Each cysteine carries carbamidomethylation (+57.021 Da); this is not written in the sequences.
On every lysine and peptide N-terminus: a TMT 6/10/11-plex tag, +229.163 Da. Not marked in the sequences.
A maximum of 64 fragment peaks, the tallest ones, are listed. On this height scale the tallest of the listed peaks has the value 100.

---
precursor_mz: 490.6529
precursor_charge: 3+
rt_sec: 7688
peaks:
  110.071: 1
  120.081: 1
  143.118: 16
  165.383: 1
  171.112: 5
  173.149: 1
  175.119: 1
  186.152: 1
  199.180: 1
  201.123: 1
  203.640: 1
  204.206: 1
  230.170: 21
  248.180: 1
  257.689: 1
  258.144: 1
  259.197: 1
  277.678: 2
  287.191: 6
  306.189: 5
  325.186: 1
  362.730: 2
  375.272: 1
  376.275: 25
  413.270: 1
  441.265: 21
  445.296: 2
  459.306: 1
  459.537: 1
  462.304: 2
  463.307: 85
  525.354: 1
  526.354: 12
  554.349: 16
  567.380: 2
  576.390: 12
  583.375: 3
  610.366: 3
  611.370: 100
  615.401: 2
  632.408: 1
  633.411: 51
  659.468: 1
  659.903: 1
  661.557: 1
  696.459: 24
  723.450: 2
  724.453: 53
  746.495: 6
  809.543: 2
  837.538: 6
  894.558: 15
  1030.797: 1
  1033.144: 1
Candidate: GPGIGLLGISK
Reliability: 0.99
Modified residues: only the fixed ones; Molecular formula: C62[13C]8H122N14[15N]2O17; Matched intensity: 92%; Backbone bonds with an ion: 9 of 10; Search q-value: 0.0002; Order taken from the database: P2-G3
Identified fragments: 376.275 is y1, 463.307 is y2, 576.390 is y3, 633.411 is y4, 746.495 is y5, 287.191 is b1, 441.265 is b3, 554.349 is b4, 611.370 is b5, 724.453 is b6, 837.538 is b7, 894.558 is b8, 445.296 is y2-H2O, 615.401 is y4-H2O, 583.375 is y10-H2O^2, 259.197 is a1, 413.270 is a3, 526.354 is a4, 696.459 is a6, 809.543 is a7, 143.118 is int GI-CO, 171.112 is int GI, 201.123 is int IS, 258.144 is int GIS, 325.186 is int PGIG, 230.170 is cleaved tag

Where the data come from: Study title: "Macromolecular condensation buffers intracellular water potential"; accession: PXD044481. Material from Mus musculus was analysed. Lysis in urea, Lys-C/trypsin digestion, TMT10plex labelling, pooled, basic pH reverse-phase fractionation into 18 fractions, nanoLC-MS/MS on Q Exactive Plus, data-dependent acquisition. Conditions of this sample: material: primary lung fibroblasts; tmt channels: control, hypoosmotic, hyperosmotic, low temperature, high temperature (duplicates) mixed in one run. The enzyme used for digestion was trypsin. Fragment ions were generated by HCD.